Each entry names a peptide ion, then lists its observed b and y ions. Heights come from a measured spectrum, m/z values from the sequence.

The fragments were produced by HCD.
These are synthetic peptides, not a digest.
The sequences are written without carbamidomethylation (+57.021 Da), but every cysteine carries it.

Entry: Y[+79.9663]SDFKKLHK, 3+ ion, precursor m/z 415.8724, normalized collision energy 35
147.113 759 y1
284.172 899 y2
327.227 120 y5²⁺
331.069 420 b2
397.256 589 y3
400.761 869 y6²⁺
458.274 270 y7²⁺
501.790 609 y8²⁺
525.351 999 y4
653.446 529 y5
800.514 200 y6

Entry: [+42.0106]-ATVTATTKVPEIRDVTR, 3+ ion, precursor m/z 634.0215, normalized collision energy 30
175.119 70 y1
215.103 230 b2
314.171 150 b3
375.235 80 y3
380.227 250 y6²⁺
415.219 100 b4
486.256 10 b5
490.262 20 y4
493.275 90 y8²⁺
542.809 90 y9²⁺
587.304 10 b6
606.857 140 y10²⁺
657.380 220 y11²⁺
707.904 420 y12²⁺
743.423 450 y13²⁺
759.447 20 y6
763.415 20 b14²⁺
793.947 999 y14²⁺
843.481 120 y15²⁺
894.005 40 y16²⁺
915.515 20 b9
985.543 30 y8
1141.610 20 b11

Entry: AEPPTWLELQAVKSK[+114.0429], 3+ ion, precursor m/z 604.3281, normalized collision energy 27
201.087 170 b2
288.179 20 y4²⁺
323.698 20 y5²⁺
387.727 20 y6²⁺
444.269 20 y7²⁺
476.283 110 y3
575.351 120 y4
646.388 220 y5
682.320 10 b6
757.422 100 y12²⁺
774.447 80 y6
795.404 10 b7
805.949 999 y13²⁺
887.531 30 y7
924.446 30 b8
1016.573 20 y8
1037.530 30 b9

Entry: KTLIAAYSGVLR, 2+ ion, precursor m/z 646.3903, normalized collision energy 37
175.119 200 y1
230.150 80 b2
288.203 30 y2
343.234 70 b3
444.293 50 y4
456.318 30 b4
527.355 10 b5
531.325 100 y5
598.392 10 b6
694.388 210 y6
765.425 390 y7
836.462 999 y8
949.547 490 y9
1062.631 440 y10
1163.678 340 y11

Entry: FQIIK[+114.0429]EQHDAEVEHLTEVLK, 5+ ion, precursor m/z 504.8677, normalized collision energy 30
147.113 549 y1
260.197 180 y2
276.134 999 b2
359.265 70 y3
389.218 320 b3
420.253 220 y7²⁺
488.308 90 y4
502.302 60 b4
507.263 200 y13³⁺
534.308 150 y9²⁺
589.356 410 y5
592.964 150 y15³⁺
598.830 80 y10²⁺
634.348 290 y11²⁺
673.676 509 y16³⁺
691.862 290 y12²⁺
702.440 260 y6
711.371 400 y17³⁺
760.391 180 y13²⁺
824.420 80 y14²⁺
839.499 140 y7
888.942 100 y15²⁺

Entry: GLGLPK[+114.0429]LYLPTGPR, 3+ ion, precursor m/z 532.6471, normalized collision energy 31
171.113 130 b2
175.119 30 y1
228.134 240 b3
264.150 260 y5²⁺
320.692 30 y6²⁺
329.193 40 y3
341.218 60 b4
430.241 90 y4
527.294 879 y5
579.835 20 y9²⁺
628.362 999 y10²⁺
640.378 130 y6
680.409 20 b6
793.493 80 b7
803.441 150 y7
916.525 90 y8
956.556 130 b8
1069.641 40 b9

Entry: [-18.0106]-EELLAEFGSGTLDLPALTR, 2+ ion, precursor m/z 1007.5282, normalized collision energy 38
175.119 400 y1
241.082 70 b2
276.167 160 y2
354.166 789 b3
389.251 80 y3
460.288 40 y4
467.250 669 b4
538.287 260 b5
557.341 729 y5
667.330 40 b6
670.425 999 y6
785.452 150 y7
898.536 90 y8
999.583 50 y9
1056.605 120 y10
1143.637 90 y11
1200.658 290 y12
1347.727 190 y13
1476.769 80 y14
1547.806 30 y15

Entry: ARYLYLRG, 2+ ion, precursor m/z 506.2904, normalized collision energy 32
228.146 190 b2
232.140 60 y2
345.224 60 y3
391.209 50 b3
468.774 310 b7²⁺
470.772 50 y7²⁺
504.293 240 b4
508.288 380 y4
621.372 380 y5
667.356 559 b5
780.440 270 b6
784.435 999 y6

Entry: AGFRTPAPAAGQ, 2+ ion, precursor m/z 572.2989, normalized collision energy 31
129.066 180 b2
147.076 500 y1
204.098 669 y2
275.135 210 y3
351.190 130 b7²⁺
399.716 360 b8²⁺
435.235 430 b9²⁺
443.225 500 y5
470.754 220 b10²⁺
499.264 250 b11²⁺
611.315 160 y7
701.373 999 b7
869.463 699 b9
940.500 609 b10
997.521 490 b11